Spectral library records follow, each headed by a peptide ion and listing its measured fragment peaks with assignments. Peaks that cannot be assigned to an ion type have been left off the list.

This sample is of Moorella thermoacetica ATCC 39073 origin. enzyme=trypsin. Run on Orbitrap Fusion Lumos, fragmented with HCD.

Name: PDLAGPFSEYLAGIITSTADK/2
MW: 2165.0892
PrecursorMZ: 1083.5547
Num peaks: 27
120.081 15 imm(F)
129.102 14 y1-H2O
136.076 14 imm(Y)
185.093 16 a2
197.130 16 internal IT-H2O
213.087 100 b2
215.139 18 internal IT
242.150 16 internal LAG
262.141 17 y2
300.156 15 internal DLA
326.171 68 b3
333.176 15 y3
357.179 15 internal DLAG
397.211 13 b4
434.226 22 y4
521.259 29 y5
622.307 51 y6
735.387 43 y7
905.496 46 y9
976.537 45 y10
1089.628 29 y11
1252.674 18 y12
1318.640 14 b13
1381.732 19 y13
1468.755 24 y14
1712.860 13 y16
1769.905 20 y17
Reliability: firm, 99%